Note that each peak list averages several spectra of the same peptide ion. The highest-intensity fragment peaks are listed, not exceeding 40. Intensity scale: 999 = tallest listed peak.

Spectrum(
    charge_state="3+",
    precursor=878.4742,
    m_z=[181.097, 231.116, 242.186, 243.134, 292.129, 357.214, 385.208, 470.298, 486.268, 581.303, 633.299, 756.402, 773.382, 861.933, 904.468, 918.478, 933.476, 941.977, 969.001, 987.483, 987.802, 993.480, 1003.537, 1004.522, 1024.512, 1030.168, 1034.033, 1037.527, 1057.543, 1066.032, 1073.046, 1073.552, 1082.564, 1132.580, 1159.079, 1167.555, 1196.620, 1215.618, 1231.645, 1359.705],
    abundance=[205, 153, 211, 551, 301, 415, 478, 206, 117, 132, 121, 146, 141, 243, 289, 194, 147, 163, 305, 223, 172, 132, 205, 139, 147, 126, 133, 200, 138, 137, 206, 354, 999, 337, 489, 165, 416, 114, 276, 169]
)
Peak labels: y8+ at 904.468, y9+ +V at 1003.537, y10+ +E at 1132.580, y11+ +V at 1231.645, y12+ +Q at 1359.705, y17++ at 941.977, y19++ +AI at 1034.033, y20++ +P at 1082.564, y22++ +DL at 1196.620, b2+ +LK at 242.186, b3+ +D at 357.214, b4+ +L at 470.298, y20-H2O++ at 1073.552
Suggested sequence: LKDLPAITLDGHQVEVC[+71.0371]ANIGTVR
Confidence in the match: high, 90%
PTMs: propionamide on C17; Calculated monoisotopic mass: 2632.4007 Da; Bonds covered: 10 of 23

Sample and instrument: The specimen is from Escherichia coli. Fragmentation = HCD.